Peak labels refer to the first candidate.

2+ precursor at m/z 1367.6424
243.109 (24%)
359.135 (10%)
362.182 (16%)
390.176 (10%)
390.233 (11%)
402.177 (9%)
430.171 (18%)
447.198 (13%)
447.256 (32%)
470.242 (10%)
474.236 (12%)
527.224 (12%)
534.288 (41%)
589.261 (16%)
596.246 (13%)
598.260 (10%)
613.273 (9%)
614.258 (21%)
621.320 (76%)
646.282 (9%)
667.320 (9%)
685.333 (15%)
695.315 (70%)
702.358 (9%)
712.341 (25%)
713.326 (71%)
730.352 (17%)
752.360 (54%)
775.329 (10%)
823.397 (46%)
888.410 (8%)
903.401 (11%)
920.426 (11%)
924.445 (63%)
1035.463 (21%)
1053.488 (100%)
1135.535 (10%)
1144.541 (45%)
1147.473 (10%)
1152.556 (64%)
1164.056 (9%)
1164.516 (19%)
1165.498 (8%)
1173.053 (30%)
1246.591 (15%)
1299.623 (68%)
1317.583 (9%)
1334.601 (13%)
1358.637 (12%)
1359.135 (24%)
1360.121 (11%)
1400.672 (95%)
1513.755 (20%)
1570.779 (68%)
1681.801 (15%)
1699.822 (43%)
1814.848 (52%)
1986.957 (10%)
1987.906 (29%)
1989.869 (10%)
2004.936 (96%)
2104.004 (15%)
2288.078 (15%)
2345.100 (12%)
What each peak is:
390.233: y4
447.256: y5 +G
534.288: y6 +S
621.320: y7 +S
752.360: y8 +M
823.397: y9 +A
924.445: y10 +T
1053.488: y11 +E
1152.556: y12 +V
1299.623: y13 +F
1400.672: y14 +T
1513.755: y15 +L
1570.779: y16 +G
1699.822: y17 +E
1814.848: y18 +D
2004.936: y19 +W(kyn)
2104.004: y20 +V
2288.078: y22 +PS
1144.541: y22++
2345.100: y23 +G
1173.053: y23++
1246.591: y24++ +F
243.109: b3 +AGN
390.176: b4 +F
447.198: b5 +G
730.352: b8 +PSV
920.426: b9 +W(kyn)
1035.463: b10 +D
1334.601: b13 +EGL
1135.535: y12-NH3
1987.906: y19-NH3
1164.056: y23-H2O++
430.171: b5-NH3
527.224: b6-NH3
613.273: b7-H2O
614.258: b7-NH3
712.341: b8-H2O
713.326: b8-NH3
903.401: b9-NH3
1147.473: b11-NH3
1317.583: b13-NH3
362.182: a4
702.358: a8
1358.637: precursor-H2O++
1359.135: precursor-NH3++
474.236: int. PSVW(kyn)
589.261: int. PSVW(kyn)D
Rank 1: AGNFGPSVW(kyn)DEGLTFVETAMSSGGSVK [0.90]
Modified residues: oxidation to kynurenine on W9
Formula: C119H180N30O42S
Mass error: +4.0 ppm
Cleavages seen: 20 of 26

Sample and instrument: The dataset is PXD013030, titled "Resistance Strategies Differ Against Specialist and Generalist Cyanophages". The sample: organism: Synechococcus; treatment: cyanophage infection. The sample was digested using trypsin. How were the spectra acquired? On Q Exactive, using HCD.